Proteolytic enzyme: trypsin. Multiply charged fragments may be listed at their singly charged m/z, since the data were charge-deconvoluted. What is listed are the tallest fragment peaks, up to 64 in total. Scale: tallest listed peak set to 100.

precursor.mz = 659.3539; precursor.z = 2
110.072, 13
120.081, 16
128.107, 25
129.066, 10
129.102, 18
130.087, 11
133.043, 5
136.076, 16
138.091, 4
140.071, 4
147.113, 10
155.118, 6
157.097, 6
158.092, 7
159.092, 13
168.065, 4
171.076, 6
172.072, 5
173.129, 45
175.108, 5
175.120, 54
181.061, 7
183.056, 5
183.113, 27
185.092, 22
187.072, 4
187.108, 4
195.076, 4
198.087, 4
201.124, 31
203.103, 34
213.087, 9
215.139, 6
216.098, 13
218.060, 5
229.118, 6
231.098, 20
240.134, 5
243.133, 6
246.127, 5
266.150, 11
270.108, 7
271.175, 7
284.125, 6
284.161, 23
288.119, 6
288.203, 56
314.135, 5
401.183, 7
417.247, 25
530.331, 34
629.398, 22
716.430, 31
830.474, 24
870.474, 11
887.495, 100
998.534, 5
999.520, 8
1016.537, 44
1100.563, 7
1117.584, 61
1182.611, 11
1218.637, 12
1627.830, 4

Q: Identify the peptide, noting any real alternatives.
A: VTTEGNSVIEIR, probability 99%

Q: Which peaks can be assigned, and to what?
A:
| m/z | ion |
|---|---|
| 175.12 | y1 |
| 288.20 | y2 |
| 417.25 | y3 |
| 530.33 | y4 |
| 629.40 | y5 |
| 716.43 | y6 |
| 830.47 | y7 |
| 887.50 | y8 |
| 1016.54 | y9 |
| 1117.58 | y10 |
| 1218.64 | y11 |
| 201.12 | b2 |
| 158.09 | y1-NH3 |
| 271.18 | y2-NH3 |
| 870.47 | y8-NH3 |
| 998.53 | y9-H2O |
| 999.52 | y9-NH3 |
| 1100.56 | y10-NH3 |
| 183.11 | b2-H2O |
| 284.16 | b3-H2O |
| 173.13 | a2 |
| 172.07 | internal GN |
| 175.11 | internal TT-CO |
| 185.09 | internal TT-H2O |
| 187.07 | internal EG |
| 187.11 | internal SV |
| 203.10 | internal TT |
| 213.09 | internal TE-H2O |
| 215.14 | internal IE-CO |
| 231.10 | internal TE |
| 243.13 | internal IE |
| 270.11 | internal TEG-H2O |
| 288.12 | internal TEG |

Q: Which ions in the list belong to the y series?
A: y1, y2, y3, y4, y5, y6, y7, y8, y9, y10 and y11.

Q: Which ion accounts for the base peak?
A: You are looking at y8 at m/z 887.495, which corresponds to the last 8 residues (GNSVIEIR), charge 1+.

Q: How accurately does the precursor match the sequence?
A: From the calculated m/z, 659.3541, an error of -0.3 ppm follows.